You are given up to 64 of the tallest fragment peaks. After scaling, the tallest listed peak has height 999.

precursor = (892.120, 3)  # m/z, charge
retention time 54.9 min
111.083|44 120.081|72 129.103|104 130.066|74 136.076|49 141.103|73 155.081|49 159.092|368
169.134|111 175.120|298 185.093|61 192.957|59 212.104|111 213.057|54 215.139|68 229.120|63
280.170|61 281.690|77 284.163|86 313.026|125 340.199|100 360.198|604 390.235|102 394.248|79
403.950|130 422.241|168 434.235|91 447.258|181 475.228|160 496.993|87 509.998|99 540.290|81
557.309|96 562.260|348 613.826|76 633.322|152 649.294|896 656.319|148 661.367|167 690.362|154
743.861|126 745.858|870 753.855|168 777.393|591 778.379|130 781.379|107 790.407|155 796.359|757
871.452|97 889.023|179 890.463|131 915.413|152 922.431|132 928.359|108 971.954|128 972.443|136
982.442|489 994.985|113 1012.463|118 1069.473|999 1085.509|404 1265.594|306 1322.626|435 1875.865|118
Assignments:
y1	175.12
y3	360.20
y4	475.23
y5	562.26
y6	649.29
y7	796.36
y8	982.44
y9	1069.47
y11	1265.59
y12	1322.63
y14 2+	745.86
y15 2+	781.38
b9 2+	557.31
int. GP	155.08
int. PVS	284.16
int. PAGPV	422.24
imm(F)	120.08
imm(W)	159.09
Top hit: ILSHRFKAC[+57.0215]APAGPVSWFSSDGQR (confidence 99%)
Mods: carbamidomethylation on C9; Calculated monoisotopic mass: 2673.3234 Da; Matched intensity: 55%; Bond coverage: 12 of 23; Observed mass: 2673.338 Da

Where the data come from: Species sampled: Homo sapiens. Fragmentation technique: HCD.